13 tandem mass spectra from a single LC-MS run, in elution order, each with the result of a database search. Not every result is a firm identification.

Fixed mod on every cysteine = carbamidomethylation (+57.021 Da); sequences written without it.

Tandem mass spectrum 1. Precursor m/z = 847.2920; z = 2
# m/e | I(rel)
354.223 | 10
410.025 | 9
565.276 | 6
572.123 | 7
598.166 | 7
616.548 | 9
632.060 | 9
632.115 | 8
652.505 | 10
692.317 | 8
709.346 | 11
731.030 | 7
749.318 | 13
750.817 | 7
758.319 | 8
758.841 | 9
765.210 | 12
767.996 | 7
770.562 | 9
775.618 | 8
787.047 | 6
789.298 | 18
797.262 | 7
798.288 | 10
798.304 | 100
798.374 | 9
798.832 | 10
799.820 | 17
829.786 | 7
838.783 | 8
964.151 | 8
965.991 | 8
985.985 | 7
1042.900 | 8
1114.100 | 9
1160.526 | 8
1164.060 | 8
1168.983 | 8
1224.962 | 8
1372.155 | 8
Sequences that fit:
1) RKS(ph)LS(ph)DSESDDS(ph)K: 10%
2) RKS(ph)LSDSES(ph)DDS(ph)K: 10%
3) RKS(ph)LSDS(ph)ESDDS(ph)K: 5%
4) RKS(ph)LS(ph)DSES(ph)DDSK: 5%
5) something unlisted: 70%
Peaks accounted for under the best match:
* 798.304 = p-H3PO4++
* 354.223 = b3-H3PO4
* 838.783 = p-NH3++
* 565.276 = b4

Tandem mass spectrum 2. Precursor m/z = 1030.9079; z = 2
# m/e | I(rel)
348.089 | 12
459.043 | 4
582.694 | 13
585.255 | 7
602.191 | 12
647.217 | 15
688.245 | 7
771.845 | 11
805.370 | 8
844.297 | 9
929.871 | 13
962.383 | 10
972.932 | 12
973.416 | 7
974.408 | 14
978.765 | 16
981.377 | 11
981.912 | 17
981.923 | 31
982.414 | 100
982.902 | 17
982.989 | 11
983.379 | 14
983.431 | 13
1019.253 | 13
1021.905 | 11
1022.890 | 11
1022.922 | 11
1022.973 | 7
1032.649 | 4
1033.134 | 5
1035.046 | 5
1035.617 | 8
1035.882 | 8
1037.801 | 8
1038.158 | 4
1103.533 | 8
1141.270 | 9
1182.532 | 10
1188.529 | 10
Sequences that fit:
1) KGCGY(ph)YGNPAWQ(deam)GFCSK: 15%
2) KGCGY(ph)YGN(deam)PAWQGFCSK: 15%
3) KGCGYYGNPAWQGFCS(ph)K as its M+1 isotope: 15%
4) KGCGYY(ph)GNPAWQGFCSK as its M+1 isotope: 10%
5) something unlisted: 45%
Peaks accounted for under the best match:
* 981.912 = p-H3PO4++
* 1021.905 = p-H2O++

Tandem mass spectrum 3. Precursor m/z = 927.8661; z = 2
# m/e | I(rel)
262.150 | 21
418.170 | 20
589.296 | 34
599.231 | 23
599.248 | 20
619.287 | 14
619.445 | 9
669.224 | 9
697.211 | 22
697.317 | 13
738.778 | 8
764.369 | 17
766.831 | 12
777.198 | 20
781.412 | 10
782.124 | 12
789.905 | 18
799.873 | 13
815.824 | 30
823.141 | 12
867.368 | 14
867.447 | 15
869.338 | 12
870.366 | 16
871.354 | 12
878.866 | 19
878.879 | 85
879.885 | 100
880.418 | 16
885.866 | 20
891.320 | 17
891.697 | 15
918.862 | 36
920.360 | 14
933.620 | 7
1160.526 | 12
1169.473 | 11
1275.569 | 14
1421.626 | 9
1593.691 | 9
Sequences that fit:
1) KHS(ph)PS(ph)PPPPT(ph)PTESR: 50%
2) something unlisted: 50%
Peaks accounted for:
* 878.879 = p-H3PO4++
* 918.862 = p-H2O++
* 589.296 = y5
* 599.231 = b5-H3PO4
* 697.211 = b5
* 262.150 = y2
* 891.320 = b7
* 867.368 = y7

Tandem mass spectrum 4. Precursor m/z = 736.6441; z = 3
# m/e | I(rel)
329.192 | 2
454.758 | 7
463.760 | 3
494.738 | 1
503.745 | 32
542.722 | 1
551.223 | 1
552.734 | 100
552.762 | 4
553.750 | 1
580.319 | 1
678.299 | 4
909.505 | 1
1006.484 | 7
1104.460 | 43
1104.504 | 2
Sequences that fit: no reliable match

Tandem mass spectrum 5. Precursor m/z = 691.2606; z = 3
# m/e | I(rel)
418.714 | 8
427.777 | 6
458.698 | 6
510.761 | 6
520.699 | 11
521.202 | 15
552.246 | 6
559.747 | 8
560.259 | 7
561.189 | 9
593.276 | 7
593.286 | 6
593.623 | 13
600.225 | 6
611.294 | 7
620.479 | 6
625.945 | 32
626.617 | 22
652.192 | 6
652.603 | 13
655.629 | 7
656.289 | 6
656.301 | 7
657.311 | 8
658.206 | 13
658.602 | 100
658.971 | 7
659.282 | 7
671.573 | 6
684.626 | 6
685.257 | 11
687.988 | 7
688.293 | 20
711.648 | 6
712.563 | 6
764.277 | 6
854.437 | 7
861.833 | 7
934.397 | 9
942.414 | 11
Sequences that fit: unassigned

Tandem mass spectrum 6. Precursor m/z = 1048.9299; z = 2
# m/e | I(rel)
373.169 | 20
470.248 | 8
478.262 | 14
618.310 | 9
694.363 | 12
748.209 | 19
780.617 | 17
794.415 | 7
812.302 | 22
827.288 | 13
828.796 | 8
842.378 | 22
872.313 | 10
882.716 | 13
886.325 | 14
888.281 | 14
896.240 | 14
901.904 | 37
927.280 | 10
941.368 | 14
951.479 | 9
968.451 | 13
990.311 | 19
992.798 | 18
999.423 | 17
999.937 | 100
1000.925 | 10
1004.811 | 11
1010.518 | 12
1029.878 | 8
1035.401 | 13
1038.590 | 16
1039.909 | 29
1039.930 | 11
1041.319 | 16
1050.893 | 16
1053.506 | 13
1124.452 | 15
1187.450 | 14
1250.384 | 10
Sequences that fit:
1) KEDDSSQSS(ph)TCVVDTTTR as its M+1 isotope: 20%
2) KEDDSSQS(ph)STCVVDTTTR as its M+1 isotope: 10%
3) KEDDSSQSST(ph)CVVDTTTR as its M+1 isotope: 10%
4) KEDDSS(ph)QSSTCVVDTTTR as its M+1 isotope: 5%
5) something unlisted: 55%
Peaks accounted for under the best match:
* 1039.909 = p-NH3++
* 373.169 = b3
* 999.423 = p-H3PO4++
* 478.262 = y4

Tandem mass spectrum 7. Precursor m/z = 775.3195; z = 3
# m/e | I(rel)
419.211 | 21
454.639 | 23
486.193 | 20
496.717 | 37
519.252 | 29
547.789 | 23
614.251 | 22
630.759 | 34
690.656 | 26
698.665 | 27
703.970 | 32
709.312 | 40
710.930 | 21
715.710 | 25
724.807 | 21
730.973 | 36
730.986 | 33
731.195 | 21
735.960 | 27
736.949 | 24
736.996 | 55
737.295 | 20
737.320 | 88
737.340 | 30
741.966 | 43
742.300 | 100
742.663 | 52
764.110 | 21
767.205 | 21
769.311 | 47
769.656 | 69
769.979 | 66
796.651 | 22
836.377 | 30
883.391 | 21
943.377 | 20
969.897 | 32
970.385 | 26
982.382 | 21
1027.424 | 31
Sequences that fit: no peptide assigned

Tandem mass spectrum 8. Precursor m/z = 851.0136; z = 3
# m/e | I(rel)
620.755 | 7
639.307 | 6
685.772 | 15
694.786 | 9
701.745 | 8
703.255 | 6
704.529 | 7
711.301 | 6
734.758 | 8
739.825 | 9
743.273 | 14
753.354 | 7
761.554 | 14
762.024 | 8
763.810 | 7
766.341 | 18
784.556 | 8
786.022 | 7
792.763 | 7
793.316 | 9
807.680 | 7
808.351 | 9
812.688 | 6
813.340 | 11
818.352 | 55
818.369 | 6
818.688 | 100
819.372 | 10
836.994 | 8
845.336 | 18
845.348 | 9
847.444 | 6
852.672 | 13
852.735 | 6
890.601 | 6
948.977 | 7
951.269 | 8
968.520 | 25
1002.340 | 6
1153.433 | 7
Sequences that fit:
1) SS(ph)PVNNHHS(ph)PGQT(ph)PTLGQPEAR: 45%
2) S(ph)SPVNNHHS(ph)PGQT(ph)PTLGQPEAR: 10%
3) something unlisted: 45%
Peaks accounted for under the best match:
* 818.688 = p-H3PO4+++ iso1
* 818.352 = p-H3PO4+++
* 968.520 = y9
* 845.336 = p-NH3+++
* 743.273 = b13-H3PO4++
* 819.372 = y15-H3PO4++
* 701.745 = b12++
* 1153.433 = b20++
* 639.307 = y11++

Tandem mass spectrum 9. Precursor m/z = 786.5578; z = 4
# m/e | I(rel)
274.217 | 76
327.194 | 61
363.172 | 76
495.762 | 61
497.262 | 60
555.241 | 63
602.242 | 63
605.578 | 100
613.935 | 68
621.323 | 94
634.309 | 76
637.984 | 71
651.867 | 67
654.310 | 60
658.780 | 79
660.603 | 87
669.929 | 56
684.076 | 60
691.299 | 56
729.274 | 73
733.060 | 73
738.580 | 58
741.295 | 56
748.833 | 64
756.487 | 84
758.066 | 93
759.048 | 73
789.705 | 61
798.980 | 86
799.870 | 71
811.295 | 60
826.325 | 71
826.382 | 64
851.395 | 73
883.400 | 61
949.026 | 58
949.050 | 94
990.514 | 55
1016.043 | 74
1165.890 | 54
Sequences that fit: no reliable match

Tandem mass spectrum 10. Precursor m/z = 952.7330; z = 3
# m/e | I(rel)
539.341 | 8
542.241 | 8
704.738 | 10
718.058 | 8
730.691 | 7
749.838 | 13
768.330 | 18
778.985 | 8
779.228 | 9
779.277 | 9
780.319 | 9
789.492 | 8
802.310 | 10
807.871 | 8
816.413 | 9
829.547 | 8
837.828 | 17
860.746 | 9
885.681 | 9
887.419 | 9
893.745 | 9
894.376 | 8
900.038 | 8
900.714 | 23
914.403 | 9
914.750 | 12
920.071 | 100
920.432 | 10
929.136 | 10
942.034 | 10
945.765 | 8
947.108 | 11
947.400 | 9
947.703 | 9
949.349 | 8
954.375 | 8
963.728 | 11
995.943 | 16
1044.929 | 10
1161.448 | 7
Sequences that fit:
1) SAPAS(ph)PNHAGVLSAHSSGAQT(ph)PESLS(ph)R: 15%
2) SAPAS(ph)PNHAGVLSAHSSGAQT(ph)PES(ph)LSR: 15%
3) S(ph)APASPNHAGVLSAHSSGAQT(ph)PESLS(ph)R: 5%
4) something unlisted: 65%
Peaks accounted for under the best match:
* 920.071 = p-H3PO4+++
* 768.330 = y6
* 837.828 = y15++
* 995.943 = b21-H3PO4++
* 1044.929 = b21++
* 900.038 = y25+++
* 542.241 = y4
* 894.376 = y16++
* 949.349 = y7

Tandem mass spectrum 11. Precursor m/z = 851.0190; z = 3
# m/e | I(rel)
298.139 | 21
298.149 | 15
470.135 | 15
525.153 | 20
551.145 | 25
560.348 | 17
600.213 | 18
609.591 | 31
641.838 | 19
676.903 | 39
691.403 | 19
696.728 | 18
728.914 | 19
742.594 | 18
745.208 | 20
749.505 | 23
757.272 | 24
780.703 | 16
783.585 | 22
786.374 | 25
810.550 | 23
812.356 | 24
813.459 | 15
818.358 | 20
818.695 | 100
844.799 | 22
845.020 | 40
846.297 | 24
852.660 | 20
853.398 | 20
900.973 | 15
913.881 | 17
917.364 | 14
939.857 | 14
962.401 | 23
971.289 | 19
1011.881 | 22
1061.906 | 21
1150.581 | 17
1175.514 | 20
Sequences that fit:
1) DSLITPHVSRS(ph)ST(ph)PRES(ph)PCGK: 15%
2) DSLITPHVSRSS(ph)T(ph)PRES(ph)PCGK: 15%
3) DSLITPHVS(ph)RSST(ph)PRES(ph)PCGK: 10%
4) DSLITPHVSRS(ph)S(ph)TPRES(ph)PCGK: 10%
5) something unlisted: 50%
Peaks accounted for under the best match:
* 845.020 = p-H2O+++
* 757.272 = y6
* 962.401 = y16-H3PO4++
* 844.799 = y13++
* 298.139 = b3-H2O
* 1061.906 = y17++
* 818.358 = p-H3PO4+++
* 913.881 = y15-H3PO4++

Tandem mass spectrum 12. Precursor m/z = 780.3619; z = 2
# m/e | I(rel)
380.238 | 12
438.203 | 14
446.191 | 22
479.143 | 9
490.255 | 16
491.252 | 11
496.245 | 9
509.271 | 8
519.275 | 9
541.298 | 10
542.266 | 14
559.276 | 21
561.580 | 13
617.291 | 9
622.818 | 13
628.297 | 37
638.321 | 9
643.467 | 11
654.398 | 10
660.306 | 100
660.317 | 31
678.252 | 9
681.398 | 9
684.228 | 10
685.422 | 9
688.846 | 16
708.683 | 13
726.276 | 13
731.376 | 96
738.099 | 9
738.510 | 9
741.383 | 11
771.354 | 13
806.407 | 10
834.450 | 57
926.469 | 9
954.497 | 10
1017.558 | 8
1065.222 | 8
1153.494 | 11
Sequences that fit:
1) DSDKLS(ph)PVFTQSR: 80%
2) something unlisted: 20%
Peaks accounted for:
* 731.376 = p-H3PO4++
* 834.450 = y7
* 628.297 = b6-H3PO4
* 446.191 = b4
* 559.276 = b5
* 726.276 = b6
* 771.354 = p-H2O++
* 491.252 = y4
* 1153.494 = b10-NH3
* 638.321 = y5

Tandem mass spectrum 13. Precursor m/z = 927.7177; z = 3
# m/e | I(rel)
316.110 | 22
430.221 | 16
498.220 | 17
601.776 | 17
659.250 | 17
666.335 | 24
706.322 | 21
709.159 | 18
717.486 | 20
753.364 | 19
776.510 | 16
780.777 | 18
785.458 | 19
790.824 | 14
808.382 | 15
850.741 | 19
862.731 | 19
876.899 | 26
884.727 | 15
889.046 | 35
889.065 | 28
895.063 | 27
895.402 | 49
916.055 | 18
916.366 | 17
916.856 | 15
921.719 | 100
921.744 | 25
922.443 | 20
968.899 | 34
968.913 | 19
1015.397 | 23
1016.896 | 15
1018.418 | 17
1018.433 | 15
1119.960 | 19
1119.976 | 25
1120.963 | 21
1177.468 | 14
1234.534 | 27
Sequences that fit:
1) EDALDDSVSSSS(ph)VHAS(ph)PLASS(ph)PVRK: 10%
2) EDALDDSVS(ph)SSSVHAS(ph)PLASS(ph)PVRK: 5%
3) EDALDDSVSS(ph)SSVHAS(ph)PLASS(ph)PVRK: 5%
4) EDALDDSVSSS(ph)SVHAS(ph)PLASS(ph)PVRK: 5%
5) something unlisted: 75%
Peaks accounted for under the best match:
* 921.719 = p-H2O+++
* 895.402 = p-H3PO4+++ iso1
* 968.899 = y17++
* 895.063 = p-H3PO4+++
* 666.335 = y5
* 316.110 = b3
* 753.364 = y6
* 659.250 = b6
* 1018.433 = y18++

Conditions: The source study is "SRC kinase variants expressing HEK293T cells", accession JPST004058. Origin (species): Homo sapiens. Sample conditions: strain: HEK293T; material: cell lysate; extract: TiO2 phosphopeptide enrichment. Cleaved with trypsin.